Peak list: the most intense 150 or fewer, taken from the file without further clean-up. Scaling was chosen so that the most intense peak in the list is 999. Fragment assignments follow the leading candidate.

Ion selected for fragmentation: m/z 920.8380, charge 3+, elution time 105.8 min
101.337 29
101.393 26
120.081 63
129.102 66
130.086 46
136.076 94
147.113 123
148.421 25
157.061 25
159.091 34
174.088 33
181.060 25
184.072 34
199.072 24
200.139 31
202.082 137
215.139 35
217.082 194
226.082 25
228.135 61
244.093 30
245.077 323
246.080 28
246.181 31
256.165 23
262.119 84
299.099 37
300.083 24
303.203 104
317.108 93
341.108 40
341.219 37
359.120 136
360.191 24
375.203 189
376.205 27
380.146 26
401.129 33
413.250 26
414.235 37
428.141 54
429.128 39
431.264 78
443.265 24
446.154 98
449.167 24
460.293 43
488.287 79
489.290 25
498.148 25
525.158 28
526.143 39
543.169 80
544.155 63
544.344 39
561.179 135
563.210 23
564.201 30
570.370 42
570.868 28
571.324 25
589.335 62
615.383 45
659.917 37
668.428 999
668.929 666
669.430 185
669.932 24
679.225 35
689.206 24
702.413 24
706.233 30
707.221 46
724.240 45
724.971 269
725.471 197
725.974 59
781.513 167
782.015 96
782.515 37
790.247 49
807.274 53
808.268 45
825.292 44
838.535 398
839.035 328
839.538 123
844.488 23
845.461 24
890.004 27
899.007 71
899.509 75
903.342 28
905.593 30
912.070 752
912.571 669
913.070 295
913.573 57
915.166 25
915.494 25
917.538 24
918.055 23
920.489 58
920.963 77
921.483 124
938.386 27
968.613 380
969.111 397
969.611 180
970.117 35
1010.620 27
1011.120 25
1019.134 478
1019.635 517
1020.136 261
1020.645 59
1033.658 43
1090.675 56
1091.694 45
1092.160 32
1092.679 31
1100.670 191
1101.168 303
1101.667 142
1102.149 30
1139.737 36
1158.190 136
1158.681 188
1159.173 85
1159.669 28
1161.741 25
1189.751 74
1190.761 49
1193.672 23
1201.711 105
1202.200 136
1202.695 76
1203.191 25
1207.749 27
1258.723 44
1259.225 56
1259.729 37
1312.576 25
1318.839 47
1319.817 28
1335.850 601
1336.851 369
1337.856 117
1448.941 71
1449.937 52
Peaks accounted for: y1 +K = 147.113, y2 +V = 246.181, y3 +G = 303.203, y4 +Q = 431.264, y5 +I = 544.344, y6 +A = 615.383, y11 = 1139.737, y11²⁺ = 570.370, y13 +PV = 1335.850, y13²⁺ = 668.428, y14 +I = 1448.941, y14²⁺ = 724.971, y15²⁺ +L = 781.513, y16²⁺ +N = 838.535, y17²⁺ +F = 912.070, y18²⁺ +L = 968.613, y19²⁺ +T = 1019.134, y20²⁺ +Y = 1100.670, y21²⁺ +D = 1158.190, y22²⁺ +S = 1201.711, y23²⁺ +N = 1258.723, b2 +DE = 245.077, b3 +N = 359.120, b4 +S = 446.154, b5 +D = 561.179, b6 +Y = 724.240, b7 +T = 825.292, b8 +L = 938.386, b11 +FNL = 1312.576, y1-H2O = 129.102, y1-NH3 = 130.086, y4-H2O = 413.250, y4-NH3 = 414.235, y13-NH3 = 1318.839, y13-NH3²⁺ = 659.917, y19-NH3²⁺ = 1010.620, y20-NH3²⁺ = 1092.160, b3-H2O = 341.108, b4-H2O = 428.141, b4-NH3 = 429.128, b5-H2O = 543.169, b5-NH3 = 544.155, b6-H2O = 706.233, b6-NH3 = 707.221, b7-H2O = 807.274, a2 = 217.082, prec-NH3³⁺ = 915.166, NS-CO internal = 174.088, NS-H2O internal = 184.072, NL-CO internal = 200.139, NS internal = 202.082, TL internal = 215.139, EN-H2O internal = 226.082, NL internal = 228.135, EN internal = 244.093, FN internal = 262.119, NSD-H2O internal = 299.099, NSD internal = 317.108, NLI internal = 341.219, LFN internal = 375.203, DYT internal = 380.146, LFNL internal = 488.287, imm(F) = 120.081, imm(Y) = 136.076, b2 M+1 = 246.080, LFN internal M+1 = 376.205, LFNL internal M+1 = 489.290, y11²⁺ M+1 = 570.868, y13²⁺ M+1 = 668.929, y13²⁺ M+2 = 669.430, y13²⁺ M+3 = 669.932, y14²⁺ M+1 = 725.471, y14²⁺ M+2 = 725.974, y15²⁺ M+1 = 782.015, y15²⁺ M+2 = 782.515, y16²⁺ M+1 = 839.035, y16²⁺ M+2 = 839.538, y17²⁺ M+1 = 912.571, y17²⁺ M+2 = 913.070, y17²⁺ M+3 = 913.573, prec-NH3³⁺ M+1 = 915.494, y18²⁺ M+1 = 969.111, y18²⁺ M+2 = 969.611, y18²⁺ M+3 = 970.117, y19-NH3²⁺ M+1 = 1011.120, y19²⁺ M+1 = 1019.635, y19²⁺ M+2 = 1020.136, y19²⁺ M+3 = 1020.645, y20²⁺ M+1 = 1101.168, y20²⁺ M+2 = 1101.667, y23²⁺ M+1 = 1259.225, y23²⁺ M+2 = 1259.729, y13 M+1 = 1336.851, y13 M+2 = 1337.856, y14 M+1 = 1449.937
Rank 1: DENSDYTLFNLIPVGLRVVAIQGVK
Confidence: almost certain, 99%
Other candidates: none
PTMs: none
Formula: C125H202N32O38
Error: +2.3 ppm
Bonds covered: 18 of 24
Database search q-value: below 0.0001
Species: Mus musculus
Order not fixed by the main ion series: D1-E2, P13-V14, G15-V19

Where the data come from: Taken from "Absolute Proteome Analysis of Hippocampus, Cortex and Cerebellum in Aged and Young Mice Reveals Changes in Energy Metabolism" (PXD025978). The sample analysed here came from Mus musculus. Sample conditions: strain: C57BL/10J; extract: SDS lysate, MED FASP LysC and trypsin digest. Enzymatic digestion was performed using trypsin. Fragment spectra were generated by HCD and measured on Q Exactive HF.